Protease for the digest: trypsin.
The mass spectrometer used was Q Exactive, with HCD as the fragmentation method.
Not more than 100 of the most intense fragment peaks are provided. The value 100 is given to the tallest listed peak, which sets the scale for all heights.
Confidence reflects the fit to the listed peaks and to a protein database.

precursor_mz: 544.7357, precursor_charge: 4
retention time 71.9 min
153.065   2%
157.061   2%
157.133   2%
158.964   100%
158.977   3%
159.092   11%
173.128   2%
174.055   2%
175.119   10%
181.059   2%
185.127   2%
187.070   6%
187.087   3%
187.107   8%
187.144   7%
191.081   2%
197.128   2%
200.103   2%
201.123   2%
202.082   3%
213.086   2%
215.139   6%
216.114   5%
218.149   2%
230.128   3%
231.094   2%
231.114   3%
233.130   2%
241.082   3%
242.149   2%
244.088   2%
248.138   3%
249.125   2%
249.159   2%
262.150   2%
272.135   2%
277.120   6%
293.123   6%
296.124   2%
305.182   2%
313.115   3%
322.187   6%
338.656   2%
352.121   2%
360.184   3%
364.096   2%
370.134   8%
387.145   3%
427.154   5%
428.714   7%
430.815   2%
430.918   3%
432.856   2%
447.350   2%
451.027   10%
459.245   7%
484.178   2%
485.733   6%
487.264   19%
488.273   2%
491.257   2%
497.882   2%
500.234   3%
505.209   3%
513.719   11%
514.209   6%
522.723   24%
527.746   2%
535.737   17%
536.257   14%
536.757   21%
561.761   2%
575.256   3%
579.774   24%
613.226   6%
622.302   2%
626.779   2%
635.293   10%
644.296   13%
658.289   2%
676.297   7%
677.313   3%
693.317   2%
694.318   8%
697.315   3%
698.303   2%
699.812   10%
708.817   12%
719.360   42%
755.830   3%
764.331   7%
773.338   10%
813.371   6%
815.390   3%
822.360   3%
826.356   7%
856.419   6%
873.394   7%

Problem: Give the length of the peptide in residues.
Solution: Its length is 19 residues.

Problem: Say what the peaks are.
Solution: y1 +R (175.12); y2 +F (322.19); y3 +H (459.25); y3++ (230.13); y4 +Y (622.30); y5 +P (719.36); y5++ (360.18); y6 +H (856.42); y6++ (428.71); y7++ +N (485.73); y8++ +T (536.26); y9++ +S (579.77); y10++ +E (644.30); y11++ +E (708.82); y12++ +E (773.34); b3 +GGS (202.08); y8-NH3++ (527.75); y10-H2O++ (635.29); y11-H2O++ (699.81); y12-H2O++ (764.33); b5-H2O (370.13); b6-H2O (427.15); immonium W (159.09)

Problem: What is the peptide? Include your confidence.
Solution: GGSGEGWEEESTNHPYHFR
Reliability: very high
Other possibilities: -

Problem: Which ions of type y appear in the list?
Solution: y1, y2, y3, y4, y5, y6, y7, y8, y9, y10, y11 and y12.

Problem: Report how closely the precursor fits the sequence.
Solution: That is an error of +4.4 ppm, since the calculated m/z is 544.7333.

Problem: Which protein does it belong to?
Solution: Vicilin-like seed storage protein At3g22640 (PAP85, Q9LUJ7), residues 49 to 67; it is shared, with other genes numbering 2.

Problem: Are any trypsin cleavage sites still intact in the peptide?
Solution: None were missed.